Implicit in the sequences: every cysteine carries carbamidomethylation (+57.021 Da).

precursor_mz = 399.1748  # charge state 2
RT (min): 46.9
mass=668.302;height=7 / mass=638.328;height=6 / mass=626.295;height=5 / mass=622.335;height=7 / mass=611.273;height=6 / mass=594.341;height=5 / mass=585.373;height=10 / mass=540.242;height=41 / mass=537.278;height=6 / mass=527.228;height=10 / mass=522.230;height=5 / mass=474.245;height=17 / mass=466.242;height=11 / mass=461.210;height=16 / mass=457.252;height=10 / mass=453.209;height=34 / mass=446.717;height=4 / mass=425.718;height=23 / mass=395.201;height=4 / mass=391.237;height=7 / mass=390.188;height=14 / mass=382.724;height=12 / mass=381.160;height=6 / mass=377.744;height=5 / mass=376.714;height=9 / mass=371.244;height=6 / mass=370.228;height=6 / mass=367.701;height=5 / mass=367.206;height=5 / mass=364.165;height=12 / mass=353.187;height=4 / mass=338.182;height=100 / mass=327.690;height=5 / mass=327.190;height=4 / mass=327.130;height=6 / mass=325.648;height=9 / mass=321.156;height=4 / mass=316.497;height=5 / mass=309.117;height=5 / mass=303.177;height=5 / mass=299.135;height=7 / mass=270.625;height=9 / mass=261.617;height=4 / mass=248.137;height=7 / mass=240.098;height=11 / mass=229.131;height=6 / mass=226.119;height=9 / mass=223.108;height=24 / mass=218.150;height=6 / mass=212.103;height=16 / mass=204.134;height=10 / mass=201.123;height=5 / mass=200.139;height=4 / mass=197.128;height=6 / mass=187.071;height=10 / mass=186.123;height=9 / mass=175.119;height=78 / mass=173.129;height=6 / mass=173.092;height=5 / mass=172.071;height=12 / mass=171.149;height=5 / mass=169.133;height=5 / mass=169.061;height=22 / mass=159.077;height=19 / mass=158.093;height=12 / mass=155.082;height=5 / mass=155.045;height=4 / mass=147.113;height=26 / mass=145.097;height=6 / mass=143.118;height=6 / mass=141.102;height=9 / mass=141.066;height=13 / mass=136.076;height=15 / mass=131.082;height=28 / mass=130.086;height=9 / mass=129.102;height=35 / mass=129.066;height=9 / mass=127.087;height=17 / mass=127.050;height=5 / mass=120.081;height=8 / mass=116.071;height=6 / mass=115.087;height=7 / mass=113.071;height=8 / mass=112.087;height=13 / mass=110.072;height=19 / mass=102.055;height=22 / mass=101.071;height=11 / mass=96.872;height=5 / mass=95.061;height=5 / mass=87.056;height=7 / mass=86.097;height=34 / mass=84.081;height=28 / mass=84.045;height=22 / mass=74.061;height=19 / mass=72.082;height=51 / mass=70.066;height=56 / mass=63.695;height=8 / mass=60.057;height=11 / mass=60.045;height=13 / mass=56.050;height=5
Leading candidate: EGASDYR [99%]
Modifications: none
Molecular formula: C32H48N10O14
Calculated mass: 796.3351 Da
Explained intensity: 35%
Bond coverage: 6 of 6
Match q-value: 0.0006
Observed mass: 796.335 Da
Peaks accounted for: 175.12 = y1 | 338.18 = y2 | 453.21 = y3 | 540.24 = y4 | 270.63 = y4^2+ | 611.27 = y5 | 668.30 = y6 | 187.07 = b2 | 158.09 = y1-17 | 321.16 = y2-17 | 522.23 = y4-18 | 261.62 = y4-18^2+ | 325.65 = y6-18^2+ | 169.06 = b2-18 | 240.10 = b3-18 | 327.13 = b4-18 | 102.06 = a1 | 159.08 = a2 | 60.05 = imm(S) | 84.05 = imm(E-18) | 112.09 = imm(R-17) | 136.08 = imm(Y)

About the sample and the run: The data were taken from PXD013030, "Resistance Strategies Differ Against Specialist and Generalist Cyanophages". Experimental condition: organism: Synechococcus; treatment: cyanophage infection. Cleaved with trypsin. Tandem mass spectra were obtained on Q Exactive by means of HCD fragmentation.